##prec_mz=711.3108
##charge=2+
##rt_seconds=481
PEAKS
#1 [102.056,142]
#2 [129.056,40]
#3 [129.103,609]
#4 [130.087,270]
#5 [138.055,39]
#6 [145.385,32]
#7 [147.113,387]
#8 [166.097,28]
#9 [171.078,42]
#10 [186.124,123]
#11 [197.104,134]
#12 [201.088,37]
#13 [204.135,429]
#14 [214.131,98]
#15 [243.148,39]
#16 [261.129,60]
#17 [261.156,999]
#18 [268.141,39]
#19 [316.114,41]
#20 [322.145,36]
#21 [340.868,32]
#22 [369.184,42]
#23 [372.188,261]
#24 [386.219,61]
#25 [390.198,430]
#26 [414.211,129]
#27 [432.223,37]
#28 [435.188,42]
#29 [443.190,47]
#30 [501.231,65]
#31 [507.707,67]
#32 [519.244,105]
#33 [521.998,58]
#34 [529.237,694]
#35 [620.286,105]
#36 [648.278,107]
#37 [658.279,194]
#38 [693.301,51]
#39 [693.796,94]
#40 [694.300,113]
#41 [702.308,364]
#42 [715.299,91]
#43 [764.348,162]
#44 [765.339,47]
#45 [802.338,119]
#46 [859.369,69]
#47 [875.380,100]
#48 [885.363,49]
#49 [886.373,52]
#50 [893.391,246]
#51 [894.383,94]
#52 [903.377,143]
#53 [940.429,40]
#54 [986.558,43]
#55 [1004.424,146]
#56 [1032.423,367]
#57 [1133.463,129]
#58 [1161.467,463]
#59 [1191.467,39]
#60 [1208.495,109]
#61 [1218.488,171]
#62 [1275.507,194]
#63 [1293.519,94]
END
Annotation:
102.056 imm. E
129.103 y1-H2O
130.087 y1-NH3
147.113 y1
186.124 y2-H2O
197.104 b2-NH3
201.088 int AE
204.135 y2
214.131 b2
261.156 y3
268.141 b3-NH3
316.114 int AED
372.188 y4-H2O
390.198 y4
414.211 b4
443.190 b9-H2O²⁺
501.231 y5-H2O
507.707 b10-H2O²⁺
519.244 y5
529.237 b5
620.286 y6
658.279 b6
702.308 precursor-H2O²⁺
715.299 b7
764.348 y8
802.338 b8
875.380 y9-H2O
885.363 b9-H2O
886.373 b9-H2O isotope
893.391 y9
903.377 b9
1004.424 a10
1032.423 b10
1161.467 b11
1191.467 y12-NH3
1208.495 y12
1218.488 b12
1275.507 b13
Sequence: GRAEDEGSTEEGGK [99%]
Mods: none | Calculated mass: 1420.6066 Da | Error: +0.3 ppm | Share of listed intensity explained: 85% | Bond coverage: 11 of 13 | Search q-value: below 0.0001 | Taxon: Mus musculus | Measured neutral mass: 1420.607 Da

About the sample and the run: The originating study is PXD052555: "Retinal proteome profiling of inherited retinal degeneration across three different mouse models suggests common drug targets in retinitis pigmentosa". This one is from Mus musculus. Sample details: material: retina; genotype: Pde6b rd10 homozygous; health: retinitis pigmentosa model; time: postnatal day 38; setting: dark rearing to postnatal day 28, then cyclic light rearing for 9 days; sex: female. The protease used was trypsin. MS instrument: Q Exactive | fragmentation: HCD.